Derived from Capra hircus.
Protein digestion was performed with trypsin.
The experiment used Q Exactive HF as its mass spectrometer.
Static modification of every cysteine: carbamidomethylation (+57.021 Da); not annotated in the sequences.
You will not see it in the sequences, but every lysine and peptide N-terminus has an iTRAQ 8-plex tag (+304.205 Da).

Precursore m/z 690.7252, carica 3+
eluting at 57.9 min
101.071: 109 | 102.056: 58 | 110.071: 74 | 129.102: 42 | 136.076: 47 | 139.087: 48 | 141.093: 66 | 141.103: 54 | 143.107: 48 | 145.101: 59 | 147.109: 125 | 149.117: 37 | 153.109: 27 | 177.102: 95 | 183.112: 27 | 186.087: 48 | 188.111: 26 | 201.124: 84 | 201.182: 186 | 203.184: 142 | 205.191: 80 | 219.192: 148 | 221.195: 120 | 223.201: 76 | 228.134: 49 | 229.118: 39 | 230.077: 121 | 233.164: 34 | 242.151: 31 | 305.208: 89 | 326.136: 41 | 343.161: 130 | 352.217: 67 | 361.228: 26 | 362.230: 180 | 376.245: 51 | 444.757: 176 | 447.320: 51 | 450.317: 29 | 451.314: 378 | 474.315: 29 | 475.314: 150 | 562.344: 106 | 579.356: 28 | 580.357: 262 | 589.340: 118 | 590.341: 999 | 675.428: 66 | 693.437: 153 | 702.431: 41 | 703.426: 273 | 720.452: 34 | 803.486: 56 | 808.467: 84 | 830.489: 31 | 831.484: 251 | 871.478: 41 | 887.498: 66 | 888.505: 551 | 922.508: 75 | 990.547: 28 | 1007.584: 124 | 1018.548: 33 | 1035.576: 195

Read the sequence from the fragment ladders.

The precursor at m/z 690.7252 with charge 3+ has a neutral mass of 2069.154 Da.

Reading the y ions from the C-terminus, with water plus a proton (19.018) as the start:
y1 451.314: +432.296 = K(+304.21)
y2 580.357: +129.043 = E
y3 693.437: +113.080 = L/I
y4 808.467: +115.030 = D
y5 922.508: +114.041 = N
MH+ minus the last y ion: 1147.65 = an unresolved gap

b series, read from the N-terminus, beginning at a proton (1.007):
b1 362.230: +361.223 = G with the terminal +304.21
b2 475.314: +113.084 = L/I
b3 590.341: +115.027 = D
b4 703.426: +113.085 = L/I
b5 831.484: +128.058 = Q
b6 888.505: +57.021 = G
b7 1035.576: +147.071 = F

Across the two ladders, b 1035.576 to the complement of y 922.508: 113.08 = L/I

This spectrum was matched to GLDLQGFLNDLEK, which has a computed mass of 2069.162 Da. These steps cannot tell L from I.

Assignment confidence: 99%
Annotation: 101.07: Q immonium, 102.06: E immonium, 186.09: int QG, 201.12: int LD-CO, 228.13: int LN, 229.12: int LD, 230.08: int ND, 305.21: whole tag, 343.16: int LND, 362.23: b1+, 447.32: a2+, 451.31: y1+, 475.31: b2+, 562.34: a3+, 580.36: y2+, 590.34: b3+, 675.43: y3-H2O+, 693.44: y3+, 703.43: b4+, 803.49: a5+, 808.47: y4+, 831.48: b5+, 871.48: b6-NH3+, 888.51: b6+, 922.51: y5+, 1018.55: b7-NH3+, 1035.58: b7+